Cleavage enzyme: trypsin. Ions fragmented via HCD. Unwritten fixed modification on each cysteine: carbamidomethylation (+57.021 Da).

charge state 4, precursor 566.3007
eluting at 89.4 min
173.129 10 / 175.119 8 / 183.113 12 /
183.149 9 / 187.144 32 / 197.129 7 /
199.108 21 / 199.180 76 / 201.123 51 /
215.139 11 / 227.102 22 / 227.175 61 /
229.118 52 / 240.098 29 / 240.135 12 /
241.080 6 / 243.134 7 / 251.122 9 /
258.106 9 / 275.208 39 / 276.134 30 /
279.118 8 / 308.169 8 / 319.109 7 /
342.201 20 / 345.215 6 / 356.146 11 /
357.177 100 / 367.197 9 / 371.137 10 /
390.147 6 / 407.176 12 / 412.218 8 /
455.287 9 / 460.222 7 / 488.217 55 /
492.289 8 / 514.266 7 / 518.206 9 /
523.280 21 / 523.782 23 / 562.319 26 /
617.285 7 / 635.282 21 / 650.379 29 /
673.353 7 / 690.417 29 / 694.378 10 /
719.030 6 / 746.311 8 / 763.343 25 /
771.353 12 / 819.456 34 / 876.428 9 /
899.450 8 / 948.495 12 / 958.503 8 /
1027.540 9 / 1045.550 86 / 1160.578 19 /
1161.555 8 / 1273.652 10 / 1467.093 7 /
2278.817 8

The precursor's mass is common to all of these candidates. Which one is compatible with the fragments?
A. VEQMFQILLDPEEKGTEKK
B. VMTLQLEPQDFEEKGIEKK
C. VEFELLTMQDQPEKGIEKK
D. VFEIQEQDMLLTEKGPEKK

VEQMFQILLDPEEKGTEKK, candidate A. Per candidate, the matched b and y ions number 15 for A, 1 for B, 2 for C and 1 for D.

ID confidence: 99%
Marked peaks:
m/z 199.108: internal PE-28
m/z 199.180: internal IL-28
m/z 201.123: a2
m/z 227.102: internal PE
m/z 227.175: internal IL
m/z 229.118: b2
m/z 240.098: internal EQ-18
m/z 251.122: internal MF-28
m/z 258.106: internal EQ
m/z 275.208: y2
m/z 276.134: internal FQ
m/z 279.118: internal MF
m/z 342.201: internal LLD
m/z 356.146: internal PEE
m/z 357.177: b3
m/z 407.176: internal QMF
m/z 455.287: internal ILLD
m/z 460.222: a4
m/z 488.217: b4
m/z 523.280: y9^2+
m/z 523.782: y9^2+ isotope
m/z 562.319: y5
m/z 635.282: b5
m/z 690.417: y6
m/z 746.311: b6-17
m/z 763.343: b6
m/z 819.456: y7
m/z 876.428: b7
m/z 948.495: y8
m/z 1027.540: y9-18
m/z 1045.550: y9
m/z 1160.578: y10
m/z 1273.652: y11